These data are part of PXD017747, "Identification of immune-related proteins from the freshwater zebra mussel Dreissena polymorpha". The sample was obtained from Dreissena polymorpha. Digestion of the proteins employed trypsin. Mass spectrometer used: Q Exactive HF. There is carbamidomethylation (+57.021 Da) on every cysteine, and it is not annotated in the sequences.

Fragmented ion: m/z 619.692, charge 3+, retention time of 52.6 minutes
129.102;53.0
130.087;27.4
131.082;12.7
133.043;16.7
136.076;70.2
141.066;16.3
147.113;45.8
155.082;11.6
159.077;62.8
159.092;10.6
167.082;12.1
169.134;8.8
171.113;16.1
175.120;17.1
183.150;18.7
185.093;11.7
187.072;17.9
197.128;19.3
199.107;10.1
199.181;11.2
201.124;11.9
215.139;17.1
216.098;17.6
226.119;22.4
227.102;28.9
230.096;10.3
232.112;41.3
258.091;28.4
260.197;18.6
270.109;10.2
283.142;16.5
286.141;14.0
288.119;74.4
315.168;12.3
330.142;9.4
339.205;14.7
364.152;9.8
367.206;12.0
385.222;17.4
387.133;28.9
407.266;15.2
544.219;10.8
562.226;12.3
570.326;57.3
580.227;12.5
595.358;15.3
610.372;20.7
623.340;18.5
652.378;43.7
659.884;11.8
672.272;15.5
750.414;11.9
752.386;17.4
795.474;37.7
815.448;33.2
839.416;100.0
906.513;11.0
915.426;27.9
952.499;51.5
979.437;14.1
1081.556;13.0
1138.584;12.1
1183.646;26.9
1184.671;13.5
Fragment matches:
| m/z | ion |
|---|---|
| 147.113 | y1+ |
| 570.326 | y6+ |
| 795.474 | y8+ |
| 659.884 | y13++ |
| 339.205 | b3+ |
| 750.414 | b7+ |
| 129.102 | y1-H2O+ |
| 130.087 | y1-NH3+ |
| 906.513 | y9-NH3+ |
| 815.448 | y16-NH3++ |
| 183.150 | a2+ |
Sequences that fit:
1) LPQLSPNLAQPKPPTAGK - good, 90%
PTMs: none
Formula: C84H141N23O24
Backbone bonds with an ion: 6 of 17
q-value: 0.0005
Probably mixed in: TGEISESEFIK, charge 2, m/z 620.31; its peaks: b2+ 159.077, y2+ 260.197, b3+ 288.119, y3+ 407.266, y5+ 623.340, y6+ 752.386, y7+ 839.416, y8+ 952.499